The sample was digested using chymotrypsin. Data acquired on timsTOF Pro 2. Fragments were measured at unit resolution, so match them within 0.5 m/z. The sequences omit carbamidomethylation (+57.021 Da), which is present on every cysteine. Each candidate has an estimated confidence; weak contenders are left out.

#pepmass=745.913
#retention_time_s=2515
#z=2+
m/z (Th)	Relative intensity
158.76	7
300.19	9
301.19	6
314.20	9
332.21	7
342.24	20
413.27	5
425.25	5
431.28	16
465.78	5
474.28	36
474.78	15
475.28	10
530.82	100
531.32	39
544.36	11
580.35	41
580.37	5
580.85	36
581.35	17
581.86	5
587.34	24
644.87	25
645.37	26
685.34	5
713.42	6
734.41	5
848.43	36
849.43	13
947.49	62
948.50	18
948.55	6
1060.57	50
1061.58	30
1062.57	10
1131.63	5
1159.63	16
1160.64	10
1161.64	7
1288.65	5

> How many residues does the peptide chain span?
Peptide length = 13 residues.

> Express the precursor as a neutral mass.
Mass (neutral) 1489.811 Da, computed as (m/z − 1.00728) × 2.

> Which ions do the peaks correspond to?
332.21 is y3; 431.28 is y4; 544.36 is y5; 587.34 is b5; 734.41 is b6; 848.43 is b7; 947.49 is b8; 474.28 is b8^2; 1060.57 is b9; 530.82 is b9^2; 1159.63 is b10; 580.35 is b10^2; 1288.65 is b11; 644.87 is b11^2; 314.20 is y3-H2O; 413.27 is y4-H2O; 1131.63 is a10; 849.43 is b7+i; 948.50 is b8+i; 1061.58 is b9+i; 1160.64 is b10+i

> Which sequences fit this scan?
* RLTTDFNVIVEAL (99%)

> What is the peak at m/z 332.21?
The m/z 332.21 peak is y3, meaning the last 3 residues (EAL), charge 1+.

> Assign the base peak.
For m/z 530.82, the assignment is b9^2: the first 9 residues (RLTTDFNVI), charge 2+.

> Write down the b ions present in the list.
b5, b6, b7, b8, b9, b10 and b11.

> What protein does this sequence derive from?
Lupus La protein (SSB, P05455), residues 60 to 72.